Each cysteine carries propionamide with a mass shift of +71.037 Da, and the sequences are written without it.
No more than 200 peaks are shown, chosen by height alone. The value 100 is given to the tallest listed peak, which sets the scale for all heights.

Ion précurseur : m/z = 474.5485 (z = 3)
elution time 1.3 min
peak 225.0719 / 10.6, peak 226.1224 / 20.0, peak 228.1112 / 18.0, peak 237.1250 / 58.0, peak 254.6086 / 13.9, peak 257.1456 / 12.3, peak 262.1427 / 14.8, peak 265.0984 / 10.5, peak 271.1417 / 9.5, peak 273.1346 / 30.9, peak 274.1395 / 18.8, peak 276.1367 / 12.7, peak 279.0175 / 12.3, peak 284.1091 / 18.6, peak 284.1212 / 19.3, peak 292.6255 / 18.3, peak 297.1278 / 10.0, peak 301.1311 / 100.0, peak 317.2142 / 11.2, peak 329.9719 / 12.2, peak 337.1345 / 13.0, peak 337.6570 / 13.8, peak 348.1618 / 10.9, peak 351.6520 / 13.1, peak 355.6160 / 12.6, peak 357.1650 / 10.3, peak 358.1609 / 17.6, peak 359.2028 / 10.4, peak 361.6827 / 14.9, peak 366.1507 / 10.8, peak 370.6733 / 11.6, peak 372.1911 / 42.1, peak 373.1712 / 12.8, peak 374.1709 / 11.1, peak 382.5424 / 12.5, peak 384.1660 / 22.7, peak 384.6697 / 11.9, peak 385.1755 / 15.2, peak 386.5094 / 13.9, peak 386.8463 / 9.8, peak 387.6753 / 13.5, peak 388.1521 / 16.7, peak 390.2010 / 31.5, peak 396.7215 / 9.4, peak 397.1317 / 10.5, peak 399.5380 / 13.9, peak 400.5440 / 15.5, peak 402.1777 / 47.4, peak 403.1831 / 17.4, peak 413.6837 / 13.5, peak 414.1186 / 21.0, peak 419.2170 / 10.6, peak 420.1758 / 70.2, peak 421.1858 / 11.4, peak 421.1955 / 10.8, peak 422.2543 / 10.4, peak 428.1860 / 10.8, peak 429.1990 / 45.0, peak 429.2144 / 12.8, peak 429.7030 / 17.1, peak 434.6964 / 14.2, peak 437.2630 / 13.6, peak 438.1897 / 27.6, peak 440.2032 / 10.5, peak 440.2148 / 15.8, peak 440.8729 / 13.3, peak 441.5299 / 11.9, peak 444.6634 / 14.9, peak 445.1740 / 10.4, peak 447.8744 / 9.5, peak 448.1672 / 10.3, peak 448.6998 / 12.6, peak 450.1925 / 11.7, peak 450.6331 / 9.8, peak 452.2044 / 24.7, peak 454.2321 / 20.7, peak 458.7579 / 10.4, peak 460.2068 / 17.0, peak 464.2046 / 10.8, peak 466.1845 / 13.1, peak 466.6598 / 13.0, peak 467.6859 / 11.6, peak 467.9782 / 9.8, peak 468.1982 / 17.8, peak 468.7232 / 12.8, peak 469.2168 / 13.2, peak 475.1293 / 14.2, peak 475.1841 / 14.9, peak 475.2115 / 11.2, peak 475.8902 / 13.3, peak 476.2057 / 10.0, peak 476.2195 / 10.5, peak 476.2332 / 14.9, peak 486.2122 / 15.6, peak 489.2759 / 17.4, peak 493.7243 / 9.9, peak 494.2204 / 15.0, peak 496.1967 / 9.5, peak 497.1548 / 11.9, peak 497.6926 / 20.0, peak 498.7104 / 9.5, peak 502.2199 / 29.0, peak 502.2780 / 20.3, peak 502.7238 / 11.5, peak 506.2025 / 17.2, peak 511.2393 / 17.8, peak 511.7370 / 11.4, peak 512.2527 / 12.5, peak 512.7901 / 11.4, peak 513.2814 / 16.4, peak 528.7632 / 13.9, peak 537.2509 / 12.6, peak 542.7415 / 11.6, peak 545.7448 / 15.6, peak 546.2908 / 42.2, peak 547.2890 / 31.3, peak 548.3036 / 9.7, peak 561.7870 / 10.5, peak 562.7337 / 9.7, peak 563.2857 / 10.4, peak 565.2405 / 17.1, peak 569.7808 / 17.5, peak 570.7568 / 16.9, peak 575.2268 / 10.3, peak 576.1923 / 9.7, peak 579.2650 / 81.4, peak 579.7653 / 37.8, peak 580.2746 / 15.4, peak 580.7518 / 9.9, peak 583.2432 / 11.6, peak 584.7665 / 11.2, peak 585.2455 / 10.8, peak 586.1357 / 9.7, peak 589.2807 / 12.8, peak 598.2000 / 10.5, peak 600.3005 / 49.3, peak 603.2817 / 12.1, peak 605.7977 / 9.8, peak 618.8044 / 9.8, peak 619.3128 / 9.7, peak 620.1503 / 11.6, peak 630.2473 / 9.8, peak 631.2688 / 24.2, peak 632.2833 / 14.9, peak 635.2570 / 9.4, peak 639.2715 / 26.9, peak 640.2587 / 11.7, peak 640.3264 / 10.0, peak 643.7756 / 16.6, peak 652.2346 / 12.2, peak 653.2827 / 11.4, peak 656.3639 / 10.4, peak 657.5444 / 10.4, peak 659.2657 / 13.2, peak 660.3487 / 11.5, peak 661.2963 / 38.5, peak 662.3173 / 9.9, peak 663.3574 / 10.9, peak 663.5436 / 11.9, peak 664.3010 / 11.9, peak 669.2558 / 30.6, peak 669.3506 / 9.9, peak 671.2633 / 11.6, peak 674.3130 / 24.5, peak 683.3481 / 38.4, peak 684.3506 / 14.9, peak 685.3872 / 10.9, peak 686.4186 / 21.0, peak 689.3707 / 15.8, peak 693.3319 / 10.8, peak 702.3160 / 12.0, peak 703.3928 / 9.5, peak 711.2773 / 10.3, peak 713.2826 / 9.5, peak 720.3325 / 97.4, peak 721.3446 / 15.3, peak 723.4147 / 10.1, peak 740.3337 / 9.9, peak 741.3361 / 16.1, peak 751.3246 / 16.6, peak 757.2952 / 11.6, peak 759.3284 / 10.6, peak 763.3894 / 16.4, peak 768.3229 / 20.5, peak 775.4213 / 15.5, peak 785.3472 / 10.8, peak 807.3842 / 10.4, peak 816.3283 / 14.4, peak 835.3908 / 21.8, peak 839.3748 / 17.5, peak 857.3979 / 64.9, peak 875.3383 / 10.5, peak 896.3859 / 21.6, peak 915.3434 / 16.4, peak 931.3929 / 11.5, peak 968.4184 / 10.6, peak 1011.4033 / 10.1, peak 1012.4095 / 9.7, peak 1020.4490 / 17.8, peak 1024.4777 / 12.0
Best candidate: TYHYHCGVQDK
Confidence in the match: secure, 99%
Precursor mass error: +3.0 ppm; Explained intensity: 27%; Bond coverage: 8 of 10; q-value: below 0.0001; From protein: PHD finger protein 6 (PHF6, Q8IWS0); Location: 300-310; Precursor neutral mass: 1420.624 Da; Residues the ladder does not order: T1-Y2, D10-K11
Peak annotations:
262.1427 y2+
390.2010 y3+
489.2759 y4+
546.2908 y5+
720.3325 y6+
857.3979 y7+
429.1990 y7++
1020.4490 y8+
579.2650 y9++
386.5094 y9+++
402.1777 b3+
565.2405 b4+
351.6520 b5++
580.7518 b9++
372.1911 y3-H2O+
373.1712 y3-NH3+
702.3160 y6-H2O+
839.3748 y7-H2O+
502.2199 y8-NH3++
570.7568 y9-NH3++
384.1660 b3-H2O+
915.3434 b7-H2O+
237.1250 a2+
537.2509 a4+
438.1897 HYH internal
386.8463 y9+++ M+1
403.1831 b3+ M+1
429.7030 y7++ M+1
502.7238 y8-NH3++ M+1
547.2890 y5+ M+1
579.7653 y9++ M+1

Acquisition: The origin of the sample is Homo sapiens. Sample details: material: cerebral cortex; clinical group: chronic traumatic encephalopathy; extract: sarkosyl-insoluble fraction. The peptides result from digestion with trypsin. The experiment used timsTOF Pro as its mass spectrometer.